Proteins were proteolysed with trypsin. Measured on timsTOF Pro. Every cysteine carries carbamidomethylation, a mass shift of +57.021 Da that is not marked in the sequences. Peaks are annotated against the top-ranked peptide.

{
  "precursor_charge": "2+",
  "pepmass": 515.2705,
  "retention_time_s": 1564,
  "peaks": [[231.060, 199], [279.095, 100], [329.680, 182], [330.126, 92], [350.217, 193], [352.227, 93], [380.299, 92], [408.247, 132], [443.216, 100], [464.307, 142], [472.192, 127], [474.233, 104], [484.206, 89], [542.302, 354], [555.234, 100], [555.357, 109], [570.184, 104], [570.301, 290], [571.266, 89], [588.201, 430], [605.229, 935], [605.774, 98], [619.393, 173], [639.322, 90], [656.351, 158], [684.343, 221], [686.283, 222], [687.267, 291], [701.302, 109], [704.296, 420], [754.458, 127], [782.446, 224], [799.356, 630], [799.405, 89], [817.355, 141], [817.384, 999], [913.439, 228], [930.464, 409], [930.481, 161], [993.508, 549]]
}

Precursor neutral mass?
1028.526 Da, the result of (m/z minus 1.00728) times 2.

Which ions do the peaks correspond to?
605.229 is y5 | 704.296 is y6 +V | 817.384 is y7 +I | 930.464 is y8 +L | 619.393 is b6 | 782.446 is b7 +Y | 231.060 is y2-NH3 | 588.201 is y5-NH3 | 686.283 is y6-H2O | 687.267 is y6-NH3 | 913.439 is y8-NH3 | 754.458 is a7 | 350.217 is int. IVH | 472.192 is int. HGYN

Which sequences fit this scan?
VLIVHGYND (99%)